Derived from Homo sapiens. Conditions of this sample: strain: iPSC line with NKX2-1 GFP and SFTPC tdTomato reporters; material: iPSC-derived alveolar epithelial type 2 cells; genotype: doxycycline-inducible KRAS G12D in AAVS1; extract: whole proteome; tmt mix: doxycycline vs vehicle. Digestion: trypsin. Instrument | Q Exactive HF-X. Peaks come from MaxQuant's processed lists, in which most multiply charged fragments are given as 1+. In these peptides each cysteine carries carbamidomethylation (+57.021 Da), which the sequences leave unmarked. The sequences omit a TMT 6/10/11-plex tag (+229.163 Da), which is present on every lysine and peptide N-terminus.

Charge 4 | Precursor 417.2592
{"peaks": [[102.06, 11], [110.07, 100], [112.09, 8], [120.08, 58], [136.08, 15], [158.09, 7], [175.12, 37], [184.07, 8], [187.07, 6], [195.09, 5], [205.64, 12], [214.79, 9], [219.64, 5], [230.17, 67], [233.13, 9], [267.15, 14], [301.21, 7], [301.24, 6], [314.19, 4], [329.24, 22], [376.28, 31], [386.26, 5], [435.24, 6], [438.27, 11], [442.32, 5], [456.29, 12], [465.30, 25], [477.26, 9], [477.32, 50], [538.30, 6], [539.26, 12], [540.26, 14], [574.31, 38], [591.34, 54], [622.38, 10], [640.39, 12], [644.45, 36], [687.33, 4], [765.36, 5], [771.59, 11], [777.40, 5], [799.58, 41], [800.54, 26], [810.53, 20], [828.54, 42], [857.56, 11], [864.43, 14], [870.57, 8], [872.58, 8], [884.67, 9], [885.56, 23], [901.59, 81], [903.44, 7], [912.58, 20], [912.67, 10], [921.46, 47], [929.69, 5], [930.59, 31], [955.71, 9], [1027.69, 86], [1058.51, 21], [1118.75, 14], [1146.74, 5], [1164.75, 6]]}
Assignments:
mz,ion
376.28,y1+
477.32,y2+
640.39,y3+
644.45,b2+
828.54,b4+
465.30,b5++
622.38,y3-H2O+
810.53,b4-H2O+
456.29,b5-H2O++
800.54,a4+
136.08,Imm-Y
230.17,tag ion
Likeliest peptide: KGPSTPYTK - almost certain, 99%
Modified residues: only the fixed ones | Chemical formula: C68[13C]12H131N14[15N]3O20 | Calculated monoisotopic mass: 1665.0070 Da | Precursor mass error: +0.4 ppm | Backbone bonds with an ion: 6 of 8 | Protein: SWI/SNF complex subunit SMARCC2 (SMARCC2, Q8TAQ2) | Measured neutral mass: 1665.008 Da | Order not shown by the fragments: K1-G2, P3-S4